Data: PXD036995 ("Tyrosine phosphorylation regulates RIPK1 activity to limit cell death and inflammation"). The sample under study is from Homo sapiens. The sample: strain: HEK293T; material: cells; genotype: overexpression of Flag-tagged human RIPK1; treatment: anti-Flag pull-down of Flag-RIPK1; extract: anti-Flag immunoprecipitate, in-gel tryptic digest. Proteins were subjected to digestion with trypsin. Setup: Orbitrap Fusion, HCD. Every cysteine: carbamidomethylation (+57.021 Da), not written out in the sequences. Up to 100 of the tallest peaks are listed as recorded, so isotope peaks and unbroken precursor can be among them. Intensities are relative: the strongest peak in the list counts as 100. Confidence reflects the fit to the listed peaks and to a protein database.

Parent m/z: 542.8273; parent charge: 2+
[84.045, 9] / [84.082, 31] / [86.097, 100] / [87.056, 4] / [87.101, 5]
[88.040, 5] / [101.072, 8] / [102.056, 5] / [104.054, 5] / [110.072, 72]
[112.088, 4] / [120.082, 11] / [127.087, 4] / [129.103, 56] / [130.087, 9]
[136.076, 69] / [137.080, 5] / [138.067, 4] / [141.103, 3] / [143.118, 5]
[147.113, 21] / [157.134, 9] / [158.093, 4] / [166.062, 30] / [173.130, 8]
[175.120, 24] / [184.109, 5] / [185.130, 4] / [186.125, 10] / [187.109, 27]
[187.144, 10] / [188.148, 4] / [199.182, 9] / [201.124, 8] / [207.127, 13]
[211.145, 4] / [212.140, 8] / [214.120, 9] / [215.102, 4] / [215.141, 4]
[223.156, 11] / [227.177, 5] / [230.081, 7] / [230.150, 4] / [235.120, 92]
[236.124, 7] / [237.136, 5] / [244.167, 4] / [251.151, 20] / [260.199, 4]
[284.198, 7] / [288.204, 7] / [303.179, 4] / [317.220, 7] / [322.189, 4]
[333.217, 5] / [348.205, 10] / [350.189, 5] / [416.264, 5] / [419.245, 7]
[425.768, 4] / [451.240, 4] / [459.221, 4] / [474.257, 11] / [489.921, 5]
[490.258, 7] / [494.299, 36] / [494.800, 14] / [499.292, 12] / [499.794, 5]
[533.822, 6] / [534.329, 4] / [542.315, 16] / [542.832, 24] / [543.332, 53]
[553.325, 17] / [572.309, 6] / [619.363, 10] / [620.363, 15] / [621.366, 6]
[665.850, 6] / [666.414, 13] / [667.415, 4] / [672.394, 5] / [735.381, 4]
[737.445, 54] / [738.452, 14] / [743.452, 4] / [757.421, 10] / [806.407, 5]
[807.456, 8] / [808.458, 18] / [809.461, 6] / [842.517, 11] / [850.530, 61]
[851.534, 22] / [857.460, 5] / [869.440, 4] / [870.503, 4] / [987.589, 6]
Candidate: PHLAIHLQR, 99%
Modifications: none | Calculated monoisotopic mass: 1083.6301 Da | Intensity explained: 48% | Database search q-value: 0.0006 | Taxon: Homo sapiens | Specificity: one end was not made by the enzyme | Order not fixed by the main ion series: none
Fragment assignments: y1 = 175.12 | y2 = 303.18 | y3 = 416.26 | y4 = 553.33 | y5 = 666.41 | y6 = 737.45 | y7 = 850.53 | y7++ = 425.77 | y8 = 987.59 | y8++ = 494.30 | b2 = 235.12 | b3 = 348.21 | b4 = 419.25 | y1-NH3 = 158.09 | a2 = 207.13 | precursor-H2O++ = 533.82 | internal LA-CO = 157.13 | internal LA = 185.13 | internal HL-CO = 223.16 | internal HL = 251.15 | internal HLA = 322.19 | imm Q-NH3 = 84.05 | imm L/I = 86.10 | imm Q = 101.07 | imm H = 110.07 | imm R-NH3 = 112.09 | imm L/I iso1 = 87.10 | b2 iso1 = 236.12 | y8++ iso1 = 494.80 | precursor-H2O++ iso1 = 534.33 | y5 iso1 = 667.42 | y6 iso1 = 738.45 | y7 iso1 = 851.53